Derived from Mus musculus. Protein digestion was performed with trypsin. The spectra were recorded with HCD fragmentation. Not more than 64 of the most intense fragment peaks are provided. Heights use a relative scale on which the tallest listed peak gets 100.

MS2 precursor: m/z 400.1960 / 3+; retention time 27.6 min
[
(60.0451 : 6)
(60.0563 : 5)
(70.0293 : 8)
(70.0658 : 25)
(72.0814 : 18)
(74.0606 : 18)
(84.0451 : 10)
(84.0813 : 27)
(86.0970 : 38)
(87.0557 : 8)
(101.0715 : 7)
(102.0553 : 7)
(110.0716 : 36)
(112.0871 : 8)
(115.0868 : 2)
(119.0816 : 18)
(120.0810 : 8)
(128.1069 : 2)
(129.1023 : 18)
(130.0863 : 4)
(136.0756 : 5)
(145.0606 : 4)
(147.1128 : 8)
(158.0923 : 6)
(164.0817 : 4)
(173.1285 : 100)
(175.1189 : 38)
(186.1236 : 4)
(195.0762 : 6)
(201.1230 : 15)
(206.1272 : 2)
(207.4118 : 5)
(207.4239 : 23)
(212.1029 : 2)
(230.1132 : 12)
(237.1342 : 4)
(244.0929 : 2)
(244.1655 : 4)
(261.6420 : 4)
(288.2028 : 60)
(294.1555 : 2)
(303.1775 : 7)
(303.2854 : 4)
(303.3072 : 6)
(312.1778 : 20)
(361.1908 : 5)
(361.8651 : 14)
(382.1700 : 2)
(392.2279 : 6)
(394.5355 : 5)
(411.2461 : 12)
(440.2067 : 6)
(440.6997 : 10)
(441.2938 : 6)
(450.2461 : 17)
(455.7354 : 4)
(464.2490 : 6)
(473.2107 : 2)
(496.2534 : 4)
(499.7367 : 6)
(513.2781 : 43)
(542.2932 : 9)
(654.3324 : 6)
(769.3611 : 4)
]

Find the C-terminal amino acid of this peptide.
R, that is, arginine.

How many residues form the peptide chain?
Residue count: 10.

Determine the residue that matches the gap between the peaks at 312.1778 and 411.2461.
They sit 99.0683 apart, and that matches valine (V) (residue mass 99.0684).

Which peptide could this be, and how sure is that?
1. SLTQDNEVHR (prob. 90%)

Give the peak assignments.
y1	175.12
y2	312.18
y3	411.25
y3^2	206.13
y5	654.33
y6	769.36
y8^2	499.74
b2	201.12
y1-NH3	158.09
y4-H2O^2	261.64
y7-H2O^2	440.21
y7-NH3^2	440.70
a1	60.05
a2	173.13
int. TQ-H2O	212.10
int. TQ	230.11
int. VH	237.13
int. QD	244.09
Imm-V	72.08
Imm-T	74.06
Imm-E-H2O	84.05
Imm-L/I	86.10
Imm-N	87.06
Imm-Q	101.07
Imm-E	102.06
Imm-H	110.07
Imm-R-NH3	112.09

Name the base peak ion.
What appears at m/z 173.1285 is a2, namely the first 2 residues (SL), charge 1+, minus CO.